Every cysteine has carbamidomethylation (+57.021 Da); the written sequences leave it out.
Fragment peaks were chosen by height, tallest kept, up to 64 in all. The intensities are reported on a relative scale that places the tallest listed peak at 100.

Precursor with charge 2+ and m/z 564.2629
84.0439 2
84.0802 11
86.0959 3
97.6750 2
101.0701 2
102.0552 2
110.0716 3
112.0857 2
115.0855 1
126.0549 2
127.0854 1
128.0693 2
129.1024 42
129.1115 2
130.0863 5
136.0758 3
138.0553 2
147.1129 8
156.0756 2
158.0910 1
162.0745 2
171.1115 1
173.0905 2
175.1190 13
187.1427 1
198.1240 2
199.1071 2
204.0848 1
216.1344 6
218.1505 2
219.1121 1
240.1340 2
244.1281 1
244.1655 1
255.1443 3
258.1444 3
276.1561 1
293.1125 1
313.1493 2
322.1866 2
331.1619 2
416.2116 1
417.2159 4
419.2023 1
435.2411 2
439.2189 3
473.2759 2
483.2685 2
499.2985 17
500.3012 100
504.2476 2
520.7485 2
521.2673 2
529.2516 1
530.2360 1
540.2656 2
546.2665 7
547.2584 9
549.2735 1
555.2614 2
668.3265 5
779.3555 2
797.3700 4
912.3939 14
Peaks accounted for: {"84.08": "K-NH3 immonium", "129.10": "y1-H2O", "130.09": "y1-NH3", "136.08": "Y immonium", "147.11": "y1", "198.12": "b2-H2O", "199.11": "b2-NH3", "216.13": "b2", "258.14": "y2-H2O", "276.16": "y2", "313.15": "b3-H2O", "331.16": "b3", "439.22": "y3", "520.75": "y9++", "540.27": "y4", "555.26": "parent-H2O++", "668.33": "y6", "779.36": "y7-H2O", "797.37": "y7", "912.39": "y8"}
Suggested sequence: SKDQ(deam)GATYQ(deam)K (0.99)
Share of listed intensity explained: 36%; Cleavages seen: 8 of 9; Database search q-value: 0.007; Residues whose order the peaks leave open: G5-A6

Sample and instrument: The proteins underwent trypsin digestion. Instrument: Q Exactive Plus (fragmentation by HCD).